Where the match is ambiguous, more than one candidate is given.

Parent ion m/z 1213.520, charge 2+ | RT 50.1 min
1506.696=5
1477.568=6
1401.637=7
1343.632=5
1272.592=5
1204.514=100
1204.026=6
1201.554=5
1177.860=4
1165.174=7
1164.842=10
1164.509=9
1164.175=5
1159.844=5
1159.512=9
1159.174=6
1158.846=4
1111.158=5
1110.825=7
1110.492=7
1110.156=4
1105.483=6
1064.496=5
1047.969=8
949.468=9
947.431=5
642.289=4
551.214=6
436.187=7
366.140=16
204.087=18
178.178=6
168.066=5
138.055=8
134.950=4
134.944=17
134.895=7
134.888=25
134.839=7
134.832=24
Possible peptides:
* AFSHTESC[+57.0215]TPEQLNC[+57.0215]GDGKC[+57.0215]K 60%
Peak annotations:
ion	m/z
parent-18(2+)	1204.514
y13	1506.696

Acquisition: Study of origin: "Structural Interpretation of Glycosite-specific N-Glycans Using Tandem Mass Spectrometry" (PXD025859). The sample: organism: Mus musculus; material: brain; treatment: hexosaminidase. Proteolysis: trypsin. These are HCD spectra acquired on Orbitrap Fusion Lumos.